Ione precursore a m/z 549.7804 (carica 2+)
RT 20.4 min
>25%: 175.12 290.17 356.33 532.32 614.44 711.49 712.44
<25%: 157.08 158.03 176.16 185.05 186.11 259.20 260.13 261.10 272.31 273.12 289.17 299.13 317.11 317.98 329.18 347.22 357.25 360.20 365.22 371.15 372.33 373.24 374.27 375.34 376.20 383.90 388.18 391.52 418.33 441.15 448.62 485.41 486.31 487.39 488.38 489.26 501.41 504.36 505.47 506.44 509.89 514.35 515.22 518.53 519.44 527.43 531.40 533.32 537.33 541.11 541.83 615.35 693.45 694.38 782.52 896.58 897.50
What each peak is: 290.17 y2 +DR, 418.33 y3 +K, 614.44 y5 +PV, 711.49 y6 +P, 356.33 y6++, 782.52 y7 +A, 896.58 y8 +N, 506.44 y9++ +D, 317.11 b3 +SDN, 388.18 b4 +A, 273.12 y2-NH3, 693.45 y6-H2O, 694.38 y6-NH3, 185.05 b2-H2O, 299.13 b3-H2O, 371.15 b4-NH3, 289.17 a3, 360.20 a4, 175.12 y1 or a2, 541.11 precursor-H2O++, 615.35 y5 13C, 712.44 y6 13C, 897.50 y8 13C
Candidate sequences:
  SDNAPPVKDR [almost certain]
Elemental formula: C45H75N15O17
Calculated monoisotopic mass: 1097.5465 Da
Precursor mass error: -0.3 ppm
Bonds covered: 7 of 9
Precursor neutral mass: 1097.546 Da

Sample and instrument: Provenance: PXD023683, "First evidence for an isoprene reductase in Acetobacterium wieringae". Sample details: organism: enrichment culture (Acetobacterium wieringae and Comamonas sp.); material: cells; medium: H2/bicarbonate minimal medium; treatment: no isoprene; time: 10 days. Digestion: trypsin. The instrument was Orbitrap Fusion Lumos, and the fragmentation method was HCD. Fragments were measured at unit resolution, so match them within 0.5 m/z.